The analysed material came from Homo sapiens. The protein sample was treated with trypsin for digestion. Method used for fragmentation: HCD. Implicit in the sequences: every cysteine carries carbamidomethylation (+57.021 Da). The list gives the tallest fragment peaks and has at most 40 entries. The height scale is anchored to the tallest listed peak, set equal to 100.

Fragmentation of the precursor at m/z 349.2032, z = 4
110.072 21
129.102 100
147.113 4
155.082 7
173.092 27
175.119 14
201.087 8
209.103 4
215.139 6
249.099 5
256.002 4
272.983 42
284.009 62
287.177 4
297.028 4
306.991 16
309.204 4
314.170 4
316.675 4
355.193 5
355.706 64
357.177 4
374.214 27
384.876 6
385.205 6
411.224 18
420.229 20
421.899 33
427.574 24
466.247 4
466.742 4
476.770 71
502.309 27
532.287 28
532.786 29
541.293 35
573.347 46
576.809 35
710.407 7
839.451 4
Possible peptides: {"LKAEIEHAKAQR": "high, 99%"}
Precursor mass error: -0.0 ppm
Backbone bonds with an ion: 10 of 11
Peak identities: 110.072 -> imm H, 173.092 -> internal AE-CO, 175.119 -> y1, 201.087 -> internal AE, 209.103 -> internal HA, 287.177 -> y5++, 314.170 -> internal AEI, 355.706 -> y6++, 374.214 -> y3, 384.876 -> y10+++, 411.224 -> b7++, 420.229 -> y7++, 427.574 -> y11+++, 476.770 -> y8++, 502.309 -> y4, 532.287 -> y9-H2O++, 532.786 -> y9-H2O++ 13C, 541.293 -> y9++, 573.347 -> y5, 576.809 -> y10++, 710.407 -> y6, 839.451 -> y7